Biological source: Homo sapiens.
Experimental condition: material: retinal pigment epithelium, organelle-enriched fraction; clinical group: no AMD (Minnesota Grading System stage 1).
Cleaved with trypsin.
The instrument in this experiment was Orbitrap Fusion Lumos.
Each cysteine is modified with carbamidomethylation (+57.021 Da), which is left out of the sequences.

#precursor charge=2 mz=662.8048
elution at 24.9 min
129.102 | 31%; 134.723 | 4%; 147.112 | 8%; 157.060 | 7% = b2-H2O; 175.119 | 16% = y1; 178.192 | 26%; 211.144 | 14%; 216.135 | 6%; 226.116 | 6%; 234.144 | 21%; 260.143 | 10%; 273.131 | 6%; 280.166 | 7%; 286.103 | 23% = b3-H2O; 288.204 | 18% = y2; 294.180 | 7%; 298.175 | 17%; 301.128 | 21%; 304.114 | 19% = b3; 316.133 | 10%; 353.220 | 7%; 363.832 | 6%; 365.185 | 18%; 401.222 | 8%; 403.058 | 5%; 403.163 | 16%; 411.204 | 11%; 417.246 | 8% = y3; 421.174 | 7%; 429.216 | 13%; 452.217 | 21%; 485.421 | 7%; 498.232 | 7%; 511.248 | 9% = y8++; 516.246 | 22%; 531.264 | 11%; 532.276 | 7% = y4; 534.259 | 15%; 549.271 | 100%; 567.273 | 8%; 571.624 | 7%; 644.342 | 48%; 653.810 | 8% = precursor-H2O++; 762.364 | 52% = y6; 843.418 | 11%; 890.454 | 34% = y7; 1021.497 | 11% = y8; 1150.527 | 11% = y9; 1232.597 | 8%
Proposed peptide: SSEMKTEDELR (confidence 99%)
Modified residues: none
Molecular formula: C52H89N15O23S
Calculated monoisotopic mass: 1323.5976 Da
Mass error: -2.0 ppm
Matched intensity: 29%
Backbone bonds with an ion: 8 of 10
Peptide ends: one end was not made by the enzyme
Stretches of unproven order: T6-E7